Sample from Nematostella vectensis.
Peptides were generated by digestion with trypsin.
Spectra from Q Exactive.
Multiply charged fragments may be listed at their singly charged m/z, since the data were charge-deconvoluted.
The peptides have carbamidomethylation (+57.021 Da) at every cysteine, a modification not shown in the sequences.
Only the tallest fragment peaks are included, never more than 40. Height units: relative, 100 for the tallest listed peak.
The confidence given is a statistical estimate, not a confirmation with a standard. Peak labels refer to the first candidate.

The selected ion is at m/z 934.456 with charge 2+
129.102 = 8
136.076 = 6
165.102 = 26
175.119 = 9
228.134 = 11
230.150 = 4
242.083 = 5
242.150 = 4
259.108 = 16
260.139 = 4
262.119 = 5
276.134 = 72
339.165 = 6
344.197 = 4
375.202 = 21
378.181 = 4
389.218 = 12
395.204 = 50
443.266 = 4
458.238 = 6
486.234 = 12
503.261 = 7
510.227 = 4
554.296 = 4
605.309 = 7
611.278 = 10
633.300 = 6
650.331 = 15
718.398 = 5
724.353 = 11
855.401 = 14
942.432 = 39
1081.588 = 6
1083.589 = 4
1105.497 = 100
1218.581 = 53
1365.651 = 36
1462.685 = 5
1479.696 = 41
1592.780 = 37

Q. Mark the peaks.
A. {"y1": 175.119, "y3": 395.204, "y4": 510.227, "y5": 611.278, "y7": 855.401, "y8": 942.432, "y9": 1105.497, "y10": 1218.581, "y11": 1365.651, "y12": 1479.696, "y13": 1592.780, "b2": 276.134, "b3": 389.218, "b4": 503.261, "b5": 650.331, "y3-NH3": 378.181, "b2-NH3": 259.108, "b4-NH3": 486.234, "b5-NH3": 633.300, "internal-LN": 228.134, "internal-QL": 242.150, "internal-NF": 262.119, "internal-LNF": 375.202, "Y immonium": 136.076}

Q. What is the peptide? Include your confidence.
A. FQLNFIYSMLTDGYR
Reliability: 0.99
Could also be: none close

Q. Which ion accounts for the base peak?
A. The m/z 1105.497 peak is y9, meaning the last 9 residues (YSMLTDGYR), charge 1+.

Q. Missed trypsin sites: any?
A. The peptide contains none.